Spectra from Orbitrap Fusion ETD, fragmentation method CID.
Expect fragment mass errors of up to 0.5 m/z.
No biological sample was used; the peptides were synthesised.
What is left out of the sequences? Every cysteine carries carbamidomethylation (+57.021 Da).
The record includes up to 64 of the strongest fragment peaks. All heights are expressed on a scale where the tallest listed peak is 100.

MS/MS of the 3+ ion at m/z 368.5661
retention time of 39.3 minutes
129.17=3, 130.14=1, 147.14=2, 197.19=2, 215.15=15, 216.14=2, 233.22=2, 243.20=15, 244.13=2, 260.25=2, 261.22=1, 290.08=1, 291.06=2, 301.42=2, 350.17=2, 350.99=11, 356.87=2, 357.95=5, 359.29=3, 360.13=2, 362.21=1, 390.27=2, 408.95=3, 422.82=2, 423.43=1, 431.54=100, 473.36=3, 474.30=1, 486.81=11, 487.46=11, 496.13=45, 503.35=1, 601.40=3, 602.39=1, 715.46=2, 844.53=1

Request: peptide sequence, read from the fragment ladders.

Neutral mass 1102.676 Da (precursor m/z 368.5661, 3+).

y ions in order from the C-terminus, measured from water plus a proton (19.018):
y1 147.14: +128.12 = K/Q
y2 260.25: +113.11 = L/I
y3 359.29: +99.04 = V
y4 473.36: +114.07 = N
y5 601.40: +128.04 = K/Q
What remains between the final y ion and the whole peptide (MH+)? 502.28 = an unresolved gap

We read the b series from the N-terminus, starting from a proton (1.007):
b? 390.27: +389.26 = an unresolved gap
b? 503.35: +113.08 = L/I
b? 844.53: +341.18 = an unresolved gap
Whole peptide (MH+, less water) minus the last b ion: 241.14 = a gap, perhaps K/Q + L/I

Reading, N- to C-terminus: <gap 389.26>L(K/Q)NVL(K/Q) (unresolved stretches are given as masses). I and L are not distinguished.

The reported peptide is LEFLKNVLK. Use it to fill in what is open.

LEF accounts for the 389.26 gap (calc. 389.195).
The peptide's calculated mass is 1102.675 Da.

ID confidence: confident, 99%
Ion assignments:
147.14 y1
260.25 y2
359.29 y3
473.36 y4
601.40 y5
357.95 y6^2
431.54 y7^2
496.13 y8^2
390.27 b3
503.35 b4
844.53 b7
129.17 y1-H2O
486.81 y8-H2O^2
215.15 a2
474.30 y4 13C
602.39 y5 13C